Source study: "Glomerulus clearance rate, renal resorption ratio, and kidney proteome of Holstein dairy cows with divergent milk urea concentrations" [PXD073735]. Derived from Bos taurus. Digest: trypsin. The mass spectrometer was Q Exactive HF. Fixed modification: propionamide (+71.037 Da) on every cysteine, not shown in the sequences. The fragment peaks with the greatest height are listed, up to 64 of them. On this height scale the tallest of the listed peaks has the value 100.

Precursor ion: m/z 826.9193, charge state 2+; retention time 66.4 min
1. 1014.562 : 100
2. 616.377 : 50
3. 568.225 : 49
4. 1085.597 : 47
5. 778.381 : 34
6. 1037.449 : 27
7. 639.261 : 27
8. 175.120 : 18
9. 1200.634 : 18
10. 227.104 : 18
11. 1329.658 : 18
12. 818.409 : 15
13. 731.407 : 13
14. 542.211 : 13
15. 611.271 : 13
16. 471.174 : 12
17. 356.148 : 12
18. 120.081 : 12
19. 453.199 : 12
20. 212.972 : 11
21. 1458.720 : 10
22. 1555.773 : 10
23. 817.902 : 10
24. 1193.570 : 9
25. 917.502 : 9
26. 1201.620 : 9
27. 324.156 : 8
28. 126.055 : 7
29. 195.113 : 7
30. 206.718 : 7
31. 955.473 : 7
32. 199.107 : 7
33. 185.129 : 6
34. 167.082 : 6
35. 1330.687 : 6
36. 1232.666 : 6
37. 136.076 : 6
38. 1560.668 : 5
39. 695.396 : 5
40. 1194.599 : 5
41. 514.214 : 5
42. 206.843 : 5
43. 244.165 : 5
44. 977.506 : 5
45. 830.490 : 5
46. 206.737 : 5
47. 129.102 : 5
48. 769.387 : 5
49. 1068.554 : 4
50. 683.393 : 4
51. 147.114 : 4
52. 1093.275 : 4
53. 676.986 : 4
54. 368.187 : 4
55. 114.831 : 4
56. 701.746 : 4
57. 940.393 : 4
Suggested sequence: PPEEDAPSVDITNIR
Chance of being right: 90%
Competing matches: -
Molecular formula: C70H113N19O27
Monoisotopic mass: 1651.8053 Da
Intensity explained: 76%
Protein match: Transketolase (TKT, Q6B855)
Residues: 288-302
Species: Bos taurus
Neutral mass: 1651.824 Da
Peptide ends: one end was not made by the enzyme
What each peak is: y1+ 175.120, b2+ 195.113, internal PE-CO 199.107, internal PE 227.104, b3+ 324.156, internal PEE 356.148, b4+ 453.199, internal PEED 471.174, internal PEEDA 542.211, b5+ 568.225, a6+ 611.271, y5+ 616.377, b6+ 639.261, y6+ 731.407, y14-H2O++ 769.387, y14++ 778.381, precursor-H2O++ 817.902, precursor-NH3++ 818.409, y8+ 917.502, y9+ 1014.562, b10+ 1037.449, y10-NH3+ 1068.554, y10+ 1085.597, y11+ 1200.634, y12+ 1329.658, y13+ 1458.720, y14+ 1555.773